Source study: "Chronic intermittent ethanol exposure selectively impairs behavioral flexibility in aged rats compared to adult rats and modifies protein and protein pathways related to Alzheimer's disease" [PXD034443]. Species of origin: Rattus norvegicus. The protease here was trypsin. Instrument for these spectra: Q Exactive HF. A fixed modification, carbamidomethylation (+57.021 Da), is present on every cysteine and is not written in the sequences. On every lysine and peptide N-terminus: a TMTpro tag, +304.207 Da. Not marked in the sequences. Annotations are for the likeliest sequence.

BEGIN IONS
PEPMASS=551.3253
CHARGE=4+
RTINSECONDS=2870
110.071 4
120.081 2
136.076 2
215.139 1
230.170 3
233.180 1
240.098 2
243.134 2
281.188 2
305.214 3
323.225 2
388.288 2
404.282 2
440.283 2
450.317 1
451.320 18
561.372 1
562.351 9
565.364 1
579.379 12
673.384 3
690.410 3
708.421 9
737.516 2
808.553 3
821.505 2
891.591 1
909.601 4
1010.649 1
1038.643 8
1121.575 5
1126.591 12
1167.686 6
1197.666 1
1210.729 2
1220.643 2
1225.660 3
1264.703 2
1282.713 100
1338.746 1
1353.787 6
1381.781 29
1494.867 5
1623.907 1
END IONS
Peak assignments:
451.320: y1 +K
579.379: y2 +Q
708.421: y3 +E
821.505: y4 +L
737.516: b1 +K
808.553: b2 +A
909.601: b3 +T
1038.643: b4 +E
1167.686: b5 +E
1282.713: b6 +D
1381.781: b7 +V
1494.867: b8 +L
1623.907: b9 +E
562.351: y2-NH3
690.410: y3-H2O
891.591: b3-H2O
1264.703: b6-H2O
1010.649: a4
1353.787: a7
215.139: int. LE-CO
243.134: int. LE
305.214: cleaved tag
Rank 1: KATEEDVLEQK (near certain)
Mods: only the fixed ones | Theoretical neutral mass: 2201.2725 Da | Intensity explained: 80% | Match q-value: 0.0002 | Observed mass: 2201.272 Da | Stretches of unproven order: none